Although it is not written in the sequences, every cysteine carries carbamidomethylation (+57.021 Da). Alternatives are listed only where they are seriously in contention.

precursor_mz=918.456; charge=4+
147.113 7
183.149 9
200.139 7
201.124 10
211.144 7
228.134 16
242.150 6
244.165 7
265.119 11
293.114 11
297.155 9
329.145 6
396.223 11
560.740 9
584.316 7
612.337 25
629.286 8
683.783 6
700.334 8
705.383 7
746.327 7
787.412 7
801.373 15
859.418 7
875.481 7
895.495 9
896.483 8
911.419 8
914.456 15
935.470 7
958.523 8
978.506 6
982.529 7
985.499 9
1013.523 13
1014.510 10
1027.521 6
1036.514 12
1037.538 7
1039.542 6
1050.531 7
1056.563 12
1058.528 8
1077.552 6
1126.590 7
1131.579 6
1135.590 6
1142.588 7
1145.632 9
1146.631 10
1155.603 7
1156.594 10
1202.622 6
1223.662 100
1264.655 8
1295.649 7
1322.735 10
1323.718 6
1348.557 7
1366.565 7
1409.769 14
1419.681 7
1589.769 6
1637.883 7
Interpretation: EYLQCLHFDCLLDGGVIN(deam)LSVPIVLTATHEDK
Estimated confidence: fairly high
Molecular formula: C163H256N40O52S2 | Calculated mass: 3669.8059 Da | Explained intensity: 51% | Cleavages seen: 15 of 31 | Protein: Bifunctional 3'-phosphoadenosine 5'-phosphosulfate synthase 1 (PAPSS1, O43252) | Protein positions: 286-317 | Organism: Homo sapiens | Measured neutral mass: 3669.795 Da | Residues the ladder does not order: E1-Y2, L3-C10, L11-D13, G14-V16, N18-L19, T28-D31
Identified fragments:
- y1+, 147.11
- y5+, 629.29
- y6+, 700.33
- y7+, 801.37
- y8+, 914.46
- y9+, 1013.52
- y10+, 1126.59
- y11+, 1223.66
- y11++, 612.34
- y12+, 1322.74
- y13+, 1409.77
- y13++, 705.38
- y15+, 1637.88
- y16+++, 584.32
- y19++, 982.53
- b2+, 293.11
- b10+, 1366.57
- b10++, 683.78
- b10-H2O+, 1348.56
- a2+, 265.12
- int. PI-CO, 183.15
- int. LS, 201.12
- int. PI, 211.14
- int. LQ, 242.15
- int. DGGV, 329.15

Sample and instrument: In terms of species, the sample is from Homo sapiens. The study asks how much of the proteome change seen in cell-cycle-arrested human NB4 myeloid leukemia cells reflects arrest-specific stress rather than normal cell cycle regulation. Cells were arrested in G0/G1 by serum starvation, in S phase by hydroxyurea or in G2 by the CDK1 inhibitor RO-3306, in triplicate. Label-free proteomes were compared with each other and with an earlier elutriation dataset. Sample details: strain: NB4; material: cells; medium: RPMI-1640; method: label-free nanoLC-MS/MS, Q Exactive, Top10 HCD. The enzyme used for digestion was trypsin. Which fragmentation method? HCD.